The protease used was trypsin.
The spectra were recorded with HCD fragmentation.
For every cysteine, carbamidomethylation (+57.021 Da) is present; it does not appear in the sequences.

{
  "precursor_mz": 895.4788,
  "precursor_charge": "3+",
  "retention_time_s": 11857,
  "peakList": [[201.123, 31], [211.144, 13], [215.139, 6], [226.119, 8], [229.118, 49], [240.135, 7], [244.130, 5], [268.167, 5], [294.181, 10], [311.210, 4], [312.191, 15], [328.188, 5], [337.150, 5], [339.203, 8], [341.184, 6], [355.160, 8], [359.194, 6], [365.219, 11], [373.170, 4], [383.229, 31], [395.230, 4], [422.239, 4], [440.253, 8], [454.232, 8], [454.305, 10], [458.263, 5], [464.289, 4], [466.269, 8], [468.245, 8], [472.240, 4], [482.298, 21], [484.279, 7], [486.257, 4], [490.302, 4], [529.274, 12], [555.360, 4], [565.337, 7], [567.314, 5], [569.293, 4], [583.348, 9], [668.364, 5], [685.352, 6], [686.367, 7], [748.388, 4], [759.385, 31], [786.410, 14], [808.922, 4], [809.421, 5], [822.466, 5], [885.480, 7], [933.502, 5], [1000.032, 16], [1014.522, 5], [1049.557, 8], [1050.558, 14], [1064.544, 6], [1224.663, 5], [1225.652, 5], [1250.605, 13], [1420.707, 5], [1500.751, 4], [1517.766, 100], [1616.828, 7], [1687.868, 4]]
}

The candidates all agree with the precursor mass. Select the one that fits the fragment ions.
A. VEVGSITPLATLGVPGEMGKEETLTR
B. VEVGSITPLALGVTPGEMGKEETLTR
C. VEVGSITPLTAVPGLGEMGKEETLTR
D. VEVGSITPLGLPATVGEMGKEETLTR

C. b and y ions matched to peaks: 13 for A, 11 for B, 17 for C and 11 for D.

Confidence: 99%
Peak assignments: 1517.766 y(14) | 229.118 b(2) | 759.385 y(14)²⁺ | 383.229 internal PLTA | 201.123 a(2) | 482.298 internal PLTAV | 1000.032 y(19)²⁺ | 312.191 internal ITP | 1050.558 y(20)²⁺ | 1250.605 y(11) | 211.144 internal PL | 294.181 internal ITP-H2O | 454.232 b(5)-H2O | 226.119 internal VGS-H2O | 1616.828 y(15) | 686.367 b(7) | 359.194 internal GSIT | 215.139 internal IT | 1064.544 y(9) | 933.502 y(8) | 268.167 internal AVP | 809.421 y(15)²⁺ M+1 | 1420.707 y(13) | 668.364 b(7)-H2O | 567.314 b(6)-H2O | 328.188 b(3) | 244.130 internal VGS | 373.170 internal EVGS | 1687.868 y(16) | 472.240 b(5) | 808.922 y(15)²⁺ | 1500.751 y(14)-NH3 | 748.388 y(6) | 490.302 y(4)